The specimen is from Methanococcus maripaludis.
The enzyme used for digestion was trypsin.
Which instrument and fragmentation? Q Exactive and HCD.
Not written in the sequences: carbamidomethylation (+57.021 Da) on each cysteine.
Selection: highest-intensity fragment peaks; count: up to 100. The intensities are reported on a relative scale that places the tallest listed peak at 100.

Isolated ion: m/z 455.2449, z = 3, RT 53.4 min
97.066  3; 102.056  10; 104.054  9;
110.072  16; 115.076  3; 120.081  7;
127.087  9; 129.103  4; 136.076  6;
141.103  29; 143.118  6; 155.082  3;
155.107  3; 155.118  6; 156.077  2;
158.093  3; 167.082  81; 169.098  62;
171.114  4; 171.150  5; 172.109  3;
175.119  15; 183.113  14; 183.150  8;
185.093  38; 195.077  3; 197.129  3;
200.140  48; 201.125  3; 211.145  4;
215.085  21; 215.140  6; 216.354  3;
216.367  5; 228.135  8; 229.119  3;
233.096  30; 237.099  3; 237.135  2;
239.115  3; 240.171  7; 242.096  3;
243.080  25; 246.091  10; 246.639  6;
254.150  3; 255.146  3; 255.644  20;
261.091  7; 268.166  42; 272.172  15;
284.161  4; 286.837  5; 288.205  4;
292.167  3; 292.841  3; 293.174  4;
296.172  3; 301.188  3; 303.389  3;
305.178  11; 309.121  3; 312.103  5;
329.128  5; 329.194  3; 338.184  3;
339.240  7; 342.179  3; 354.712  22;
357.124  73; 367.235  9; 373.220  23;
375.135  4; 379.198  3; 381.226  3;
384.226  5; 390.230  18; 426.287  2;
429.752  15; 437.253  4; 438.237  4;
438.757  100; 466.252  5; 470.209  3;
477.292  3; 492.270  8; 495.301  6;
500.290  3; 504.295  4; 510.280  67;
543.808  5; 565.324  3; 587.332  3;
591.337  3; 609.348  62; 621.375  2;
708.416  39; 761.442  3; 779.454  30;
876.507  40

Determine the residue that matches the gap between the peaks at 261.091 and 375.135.
A difference of 114.044 is observed; it matches asparagine (N), residue mass 114.043.

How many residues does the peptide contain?
A total of 12 residues.

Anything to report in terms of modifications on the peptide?
No, there is none to report.

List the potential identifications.
EMNLPAVVHTPR
Conf.: 0.99

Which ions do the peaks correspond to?
102.056,a1
104.054,Imm-M
110.072,Imm-H
141.103,int PA-28
143.118,int AV-28
158.093,y1-17
169.098,int PA
171.114,int AV
175.119,y1
183.150,int LP-28
200.140,int NL-28
211.145,int LP
228.135,int NL
233.096,a2
237.135,int VH
239.115,int HT
243.080,b2-18
246.091,int MN
246.639,y4-18^2
255.146,y2-17
255.644,y4^2
261.091,b2
268.166,int PAV
272.172,y2
296.172,y5-18^2
305.178,y5^2
338.184,int VHT
354.712,y6^2
357.124,b3-18
367.235,int PAVV
373.220,y3
375.135,b3
381.226,y7-18^2
390.230,y7^2
429.752,y8-18^2
437.253,int VVHT
438.757,y8^2
470.209,b4-18
492.270,y4-18
495.301,y9^2
504.295,int PAVVH
510.280,y4
543.808,y10-17^2
591.337,y5-18
609.348,y5
708.416,y6
761.442,y7-18
779.454,y7
876.507,y8

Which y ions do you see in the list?
y1, y2, y3, y4, y5, y6, y7, y8 and y9.

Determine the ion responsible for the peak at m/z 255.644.
The annotation at m/z 255.644 is y4^2, which stands for the last 4 residues (HTPR), charge 2+.